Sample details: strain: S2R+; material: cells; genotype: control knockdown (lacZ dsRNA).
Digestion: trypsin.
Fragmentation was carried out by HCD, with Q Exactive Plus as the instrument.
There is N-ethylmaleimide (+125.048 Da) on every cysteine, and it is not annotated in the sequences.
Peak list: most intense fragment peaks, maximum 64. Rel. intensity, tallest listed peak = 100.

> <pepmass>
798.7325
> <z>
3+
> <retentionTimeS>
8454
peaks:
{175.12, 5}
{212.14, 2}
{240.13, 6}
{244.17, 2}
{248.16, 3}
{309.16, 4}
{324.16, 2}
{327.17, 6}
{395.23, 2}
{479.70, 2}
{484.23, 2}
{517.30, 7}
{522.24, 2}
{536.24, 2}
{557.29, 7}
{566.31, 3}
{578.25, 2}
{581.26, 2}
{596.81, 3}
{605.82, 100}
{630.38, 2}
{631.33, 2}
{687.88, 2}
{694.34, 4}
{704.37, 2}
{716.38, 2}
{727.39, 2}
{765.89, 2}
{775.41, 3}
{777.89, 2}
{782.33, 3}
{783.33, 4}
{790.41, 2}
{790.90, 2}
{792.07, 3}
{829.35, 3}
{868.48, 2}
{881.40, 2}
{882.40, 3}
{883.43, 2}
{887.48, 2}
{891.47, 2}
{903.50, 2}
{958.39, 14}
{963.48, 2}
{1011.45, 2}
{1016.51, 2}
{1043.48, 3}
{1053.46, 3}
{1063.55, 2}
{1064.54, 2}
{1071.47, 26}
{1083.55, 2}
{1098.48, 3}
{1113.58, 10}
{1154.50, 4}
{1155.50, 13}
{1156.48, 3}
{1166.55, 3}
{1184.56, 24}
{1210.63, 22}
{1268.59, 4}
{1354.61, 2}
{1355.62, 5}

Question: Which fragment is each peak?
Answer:
- 248.16: y2
- 324.16: int(PPE)
- 479.70: b8^2
- 484.23: b4
- 517.30: y5
- 536.24: b9^2
- 557.29: y10^2
- 581.26: int(PPEQE)
- 596.81: y11-H2O^2
- 605.82: y11^2
- 630.38: y6
- 694.34: int(PPEQEL)
- 829.35: b7
- 887.48: y8
- 958.39: b8
- 1043.48: a9
- 1053.46: b9-H2O
- 1071.47: b9
- 1113.58: y10
- 1166.55: b10-H2O
- 1184.56: b10
- 1210.63: y11

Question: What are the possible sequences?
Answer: {"AQFHTEDELLPPEQELPTATK": 0.99}

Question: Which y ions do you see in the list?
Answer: y2, y5, y6, y8, y10 and y11.

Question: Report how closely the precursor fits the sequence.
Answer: Against the calculated m/z of 798.7323, the error is +0.3 ppm.